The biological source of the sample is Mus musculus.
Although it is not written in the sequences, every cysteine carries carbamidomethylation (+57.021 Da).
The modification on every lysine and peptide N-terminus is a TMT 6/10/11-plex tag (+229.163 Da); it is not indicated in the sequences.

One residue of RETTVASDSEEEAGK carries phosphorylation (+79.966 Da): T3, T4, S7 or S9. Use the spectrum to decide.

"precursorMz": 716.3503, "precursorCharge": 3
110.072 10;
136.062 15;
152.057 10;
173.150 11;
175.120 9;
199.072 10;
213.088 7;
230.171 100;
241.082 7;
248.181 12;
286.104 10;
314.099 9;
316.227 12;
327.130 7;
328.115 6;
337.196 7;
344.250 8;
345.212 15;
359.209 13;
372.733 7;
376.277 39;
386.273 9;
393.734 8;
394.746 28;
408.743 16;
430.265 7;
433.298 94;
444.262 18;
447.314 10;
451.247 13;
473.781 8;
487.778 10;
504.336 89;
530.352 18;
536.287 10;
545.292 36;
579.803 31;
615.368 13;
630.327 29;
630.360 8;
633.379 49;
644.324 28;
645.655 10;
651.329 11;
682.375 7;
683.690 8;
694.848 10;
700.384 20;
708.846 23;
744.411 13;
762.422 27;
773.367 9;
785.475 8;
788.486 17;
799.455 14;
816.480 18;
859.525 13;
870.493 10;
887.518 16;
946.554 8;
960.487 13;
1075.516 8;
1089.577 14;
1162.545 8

It sits on S9: RETTVASDS[Phospho]EEEAGK. b7^2 at 487.778, b8^2 at 545.292 and b8 at 1089.577 can be explained by S9 but not by S7. When tested against b6^2 at 444.262, b8^2 at 545.292 and b5 at 816.480, the placement at S9 holds and the placement at T4 does not. Evidence: b6^2 at 444.262, b8^2 at 545.292 and b5 at 816.480. Fits S9. Does not fit T3.

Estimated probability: 99%
Annotated peaks: 376.277 = y1 | 433.298 = y2 | 504.336 = y3 | 633.379 = y4 | 762.422 = y5 | 386.273 = b1 | 359.209 = b4^2 | 816.480 = b5 | 408.743 = b5^2 | 887.518 = b6 | 444.262 = b6^2 | 487.778 = b7^2 | 1089.577 = b8 | 545.292 = b8^2 | 615.368 = y4-18 | 744.411 = y5-18 | 960.487 = y7-98 | 1075.516 = y8-98 | 1162.545 = y9-98 | 700.384 = b4-17 | 799.455 = b5-17 | 870.493 = b6-17 | 536.287 = b8-18^2 | 579.803 = b9-98^2 | 644.324 = b10-98^2 | 708.846 = b11-98^2 | 773.367 = b12-98^2 | 788.486 = a5 | 859.525 = a6 | 683.690 = precursor-98^3 | 230.171 = whole tag